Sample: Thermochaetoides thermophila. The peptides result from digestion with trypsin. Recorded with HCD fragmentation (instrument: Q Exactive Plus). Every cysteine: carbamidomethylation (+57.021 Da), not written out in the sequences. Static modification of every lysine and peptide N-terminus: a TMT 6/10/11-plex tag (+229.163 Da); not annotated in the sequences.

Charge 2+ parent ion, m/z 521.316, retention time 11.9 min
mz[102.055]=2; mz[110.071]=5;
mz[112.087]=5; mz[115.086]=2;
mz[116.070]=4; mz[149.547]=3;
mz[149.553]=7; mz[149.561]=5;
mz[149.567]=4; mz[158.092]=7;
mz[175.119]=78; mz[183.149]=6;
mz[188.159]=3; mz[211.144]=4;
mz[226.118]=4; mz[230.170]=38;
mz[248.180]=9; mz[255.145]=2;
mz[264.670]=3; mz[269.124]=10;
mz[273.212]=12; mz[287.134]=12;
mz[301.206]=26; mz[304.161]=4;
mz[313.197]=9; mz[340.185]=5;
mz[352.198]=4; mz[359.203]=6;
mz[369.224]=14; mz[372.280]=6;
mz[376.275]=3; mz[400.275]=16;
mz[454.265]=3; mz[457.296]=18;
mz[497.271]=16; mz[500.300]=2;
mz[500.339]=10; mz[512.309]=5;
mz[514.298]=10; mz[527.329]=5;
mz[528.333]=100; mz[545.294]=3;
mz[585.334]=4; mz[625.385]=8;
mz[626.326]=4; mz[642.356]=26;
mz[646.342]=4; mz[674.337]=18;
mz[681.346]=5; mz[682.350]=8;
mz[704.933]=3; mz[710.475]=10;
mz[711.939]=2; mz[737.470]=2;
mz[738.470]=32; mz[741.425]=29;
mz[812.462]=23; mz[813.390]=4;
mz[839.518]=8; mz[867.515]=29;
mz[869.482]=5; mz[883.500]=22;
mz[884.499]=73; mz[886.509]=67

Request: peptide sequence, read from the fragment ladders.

The precursor m/z of 521.316 at charge 2+ translates to a neutral mass of 1040.617 Da.

y series, read from the C-terminus, beginning at water plus a proton (19.018):
y1 175.119: +156.101 = R
y2 304.161: +129.042 = E
y4 514.298: +210.137 = perhaps L/I + P (order unknown)
y5 585.334: +71.036 = A
y6 642.356: +57.022 = G
y7 741.425: +99.069 = V
Last y ion to whole peptide (MH+): 300.20 = A with the terminal +229.16

The b ions, taken from the N-terminus, build up from a proton (1.007):
b1 301.206: +300.199 = A with the terminal +229.16
b2 400.275: +99.069 = V
b3 457.296: +57.021 = G
b4 528.333: +71.037 = A
b5 625.385: +97.052 = P
b6 738.470: +113.085 = L/I
b7 867.515: +129.045 = E
The last b ion falls 156.10 short of MH+ minus water, which corresponds to R

The matched sequence, AVGAPIER, has a theoretical mass of 1040.618 Da. Telling L from I takes more than these masses.

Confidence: very strong, 99%
Assigned peaks: E immonium = 102.055, R-NH3 immonium = 112.087, y1-NH3 = 158.092, y1 = 175.119, internal PI-CO = 183.149, internal PI = 211.144, internal GAP = 226.118, cleaved tag = 230.170, a1 = 273.212, y2-NH3 = 287.134, b1 = 301.206, y2 = 304.161, internal PIE = 340.185, a2 = 372.280, b2 = 400.275, b3 = 457.296, y4-NH3 = 497.271, a4 = 500.339, precursor-H2O++ = 512.309, y4 = 514.298, b4 = 528.333, y5 = 585.334, b5 = 625.385, y6 = 642.356, a6 = 710.475, b6 = 738.470, y7 = 741.425, a7 = 839.518, b7 = 867.515